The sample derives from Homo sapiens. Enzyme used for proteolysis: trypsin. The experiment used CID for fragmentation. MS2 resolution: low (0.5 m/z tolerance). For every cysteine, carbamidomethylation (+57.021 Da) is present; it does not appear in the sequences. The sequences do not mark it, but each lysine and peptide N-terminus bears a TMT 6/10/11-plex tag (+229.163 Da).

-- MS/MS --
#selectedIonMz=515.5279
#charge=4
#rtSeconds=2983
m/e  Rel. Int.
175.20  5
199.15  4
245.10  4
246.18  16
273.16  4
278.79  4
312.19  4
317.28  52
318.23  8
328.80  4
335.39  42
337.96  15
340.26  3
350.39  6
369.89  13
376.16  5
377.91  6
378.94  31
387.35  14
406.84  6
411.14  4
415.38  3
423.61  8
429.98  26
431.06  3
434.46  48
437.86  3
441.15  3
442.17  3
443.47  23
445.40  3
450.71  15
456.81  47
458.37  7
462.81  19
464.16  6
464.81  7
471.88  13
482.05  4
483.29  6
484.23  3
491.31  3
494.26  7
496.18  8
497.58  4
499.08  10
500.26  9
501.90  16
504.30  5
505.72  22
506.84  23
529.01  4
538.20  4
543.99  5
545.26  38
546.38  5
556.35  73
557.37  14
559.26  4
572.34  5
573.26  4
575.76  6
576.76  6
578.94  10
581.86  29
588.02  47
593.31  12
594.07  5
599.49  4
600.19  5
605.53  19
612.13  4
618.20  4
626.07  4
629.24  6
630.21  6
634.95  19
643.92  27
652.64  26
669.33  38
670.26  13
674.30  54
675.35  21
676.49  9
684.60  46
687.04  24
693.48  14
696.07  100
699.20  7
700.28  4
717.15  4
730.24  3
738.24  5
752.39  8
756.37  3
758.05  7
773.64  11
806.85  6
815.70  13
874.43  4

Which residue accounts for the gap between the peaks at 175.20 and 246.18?
Taking the difference yields 70.98, in agreement with alanine (A), residue mass 71.04.

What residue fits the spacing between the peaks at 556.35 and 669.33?
The spacing comes out at 112.98. That corresponds to leucine or isoleucine (L/I), residue mass 113.08.

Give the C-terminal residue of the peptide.
Residue: arginine (R).

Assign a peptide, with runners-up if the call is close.
GVGIISEGNETVEDIAAR (0.99)

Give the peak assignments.
y13 2+: 696.07
b4: 556.35
y6: 674.30
y3: 317.28
y11 2+: 588.02
b12-H2O 2+: 684.60
b5 2+: 335.39
b5: 669.33
y5: 545.26
y12 2+: 652.64
b7 2+ or b3: 443.47
y6 iso1: 675.35
b11-H2O 2+: 634.95
y2: 246.18
b4 iso1: 557.37
b12 2+: 693.48
y7 2+: 387.35
b14 2+: 815.70
b5 iso1: 670.26
b10 2+: 593.31
y7: 773.64
y11-H2O 2+: 578.94
y5 iso1: 546.38
y1: 175.20
y8: 874.43

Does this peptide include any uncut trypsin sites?
No missed cleavages.

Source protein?
Sodium/potassium-transporting ATPase subunit alpha-1 (ATP1A1, P05023), residues 630 to 647 (other genes whose proteins hold it: 2).